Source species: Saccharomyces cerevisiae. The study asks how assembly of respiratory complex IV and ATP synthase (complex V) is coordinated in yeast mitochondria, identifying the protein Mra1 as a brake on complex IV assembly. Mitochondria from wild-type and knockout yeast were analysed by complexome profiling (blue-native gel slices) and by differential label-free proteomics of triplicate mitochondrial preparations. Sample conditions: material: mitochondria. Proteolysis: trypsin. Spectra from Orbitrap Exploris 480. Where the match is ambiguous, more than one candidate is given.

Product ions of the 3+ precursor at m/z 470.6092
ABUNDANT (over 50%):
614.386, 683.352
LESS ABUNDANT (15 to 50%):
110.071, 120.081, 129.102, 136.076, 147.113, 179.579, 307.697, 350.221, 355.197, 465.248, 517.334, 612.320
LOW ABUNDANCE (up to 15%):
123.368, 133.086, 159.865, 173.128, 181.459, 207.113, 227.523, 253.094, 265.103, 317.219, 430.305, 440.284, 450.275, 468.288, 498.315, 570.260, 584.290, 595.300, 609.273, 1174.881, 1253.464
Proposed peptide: VIHDFAIPSLGIK (prob. 99%)
PTMs: none | Molecular formula: C67H108N16O17 | Calculated monoisotopic mass: 1408.8078 Da | Bond coverage: 9 of 12 | Source protein: Cytochrome c oxidase subunit 2 (COX2, P00410) | Position in protein: 184-196 | Species: Saccharomyces cerevisiae | Residues whose order the peaks leave open: V1-H3, G11-I12
Peak assignments: 110.07: imm. H, 120.08: imm. F, 129.10: y(1)-H2O, 147.11: y(1), 253.09: internal-HD, 307.70: y(6)(2+), 317.22: y(3), 350.22: b(3), 355.20: internal-PSLG, 430.31: y(4), 465.25: b(4), 517.33: y(5), 612.32: b(5), 614.39: y(6), 683.35: b(6)